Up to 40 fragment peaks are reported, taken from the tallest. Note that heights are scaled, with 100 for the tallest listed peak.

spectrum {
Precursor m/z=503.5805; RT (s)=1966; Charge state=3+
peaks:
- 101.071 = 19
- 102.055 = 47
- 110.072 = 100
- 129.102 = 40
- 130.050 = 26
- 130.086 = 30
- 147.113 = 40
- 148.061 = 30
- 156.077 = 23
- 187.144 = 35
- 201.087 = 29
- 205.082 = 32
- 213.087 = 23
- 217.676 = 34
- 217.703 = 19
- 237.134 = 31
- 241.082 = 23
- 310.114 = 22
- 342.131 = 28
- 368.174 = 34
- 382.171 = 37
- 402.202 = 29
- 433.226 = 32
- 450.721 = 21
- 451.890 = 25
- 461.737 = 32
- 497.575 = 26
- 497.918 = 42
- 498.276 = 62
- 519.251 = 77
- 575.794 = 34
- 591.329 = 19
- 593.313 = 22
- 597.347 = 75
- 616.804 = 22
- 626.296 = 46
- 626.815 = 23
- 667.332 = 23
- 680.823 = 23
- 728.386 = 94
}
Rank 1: QETLDGHMVVRSH
Estimated confidence: 99%
PTMs: none; Chemical formula: C62H101N21O21S; Theoretical neutral mass: 1507.7202 Da; Cleavages seen: 8 of 12; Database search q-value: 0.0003; Protein match: Neural cell adhesion molecule 1 (Ncam1, A0A0A6YY91); Residues: 321-333; Species: Mus musculus; Observed mass: 1507.720 Da
Explained peaks: [(156.077, "y1"), (498.276, "y4"), (597.347, "y5"), (728.386, "y6"), (433.226, "y7^2"), (461.737, "y8^2"), (519.251, "y9^2"), (575.794, "y10^2"), (241.082, "b2-NH3"), (342.131, "b3-NH3"), (382.171, "b7-H2O^2"), (101.071, "a1"), (497.575, "precursor-H2O^3"), (310.114, "internal DGH"), (368.174, "internal HMV"), (102.055, "imm(E)"), (110.072, "imm(H)")]

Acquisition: The material is from Mus musculus. Sample details: strain: C57BL/10J; extract: SDS lysate, MED FASP LysC and trypsin digest. Proteolysis was carried out with trypsin. Instrument used: Q Exactive HF. Fragmentation used: HCD.